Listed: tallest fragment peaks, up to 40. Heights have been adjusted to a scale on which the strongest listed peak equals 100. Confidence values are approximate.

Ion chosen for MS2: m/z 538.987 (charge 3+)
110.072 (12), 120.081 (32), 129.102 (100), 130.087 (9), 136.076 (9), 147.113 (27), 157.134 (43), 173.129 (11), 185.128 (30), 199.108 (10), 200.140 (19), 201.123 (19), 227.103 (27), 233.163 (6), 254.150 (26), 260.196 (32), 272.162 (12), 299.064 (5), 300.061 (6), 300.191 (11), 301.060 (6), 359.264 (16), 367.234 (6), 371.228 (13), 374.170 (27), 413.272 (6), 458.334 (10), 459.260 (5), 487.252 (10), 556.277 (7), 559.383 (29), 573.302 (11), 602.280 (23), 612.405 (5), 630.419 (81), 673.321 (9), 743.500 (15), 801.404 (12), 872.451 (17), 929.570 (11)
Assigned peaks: y1 +K (147.113) | y2 +L (260.196) | y3 +V (359.264) | y4 +V (458.334) | y5 +T (559.383) | y6 +A (630.419) | y7 +L (743.500) | y9 +DA (929.570) | b2 +AK (200.140) | b5 +PEF (573.302) | b7 +ID (801.404) | b8 +A (872.451) | y1-H2O (129.102) | y1-NH3 (130.087) | y6-H2O (612.405) | b5-NH3 (556.277) | internal AL-CO (157.134) | internal TV-CO (173.129) | internal AL (185.128) | internal PE-CO (199.108) | internal TV (201.123) | internal PE (227.103) | internal ATV-H2O (254.150) | internal ATV (272.162) | internal TVV (300.191) | internal ATVV (371.228) | internal PEF (374.170) | internal PEFI (487.252) | internal PEFID (602.280) | internal PEFIDA (673.321) | immonium F (120.081)
Call: AKPEFIDALATVVLK
Match probability: 99%
Not ruled out: none
Chemical formula: C76H127N17O21
Intensity explained: 92%
Protein: Coproporphyrin III ferrochelatase (cpfC, P32396)
Position in protein: 292-306
Taxon: Bacillus subtilis
Neutral mass: 1613.939 Da
Specificity: one end was not made by the enzyme
Stretches of unproven order: A1-K2, P3-F5

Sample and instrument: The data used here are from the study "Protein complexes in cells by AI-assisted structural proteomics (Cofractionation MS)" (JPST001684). The biological source of the sample is Bacillus subtilis subsp. subtilis str. 168. Conditions of this sample: strain: 168. Digested with trypsin. Acquired on Q Exactive.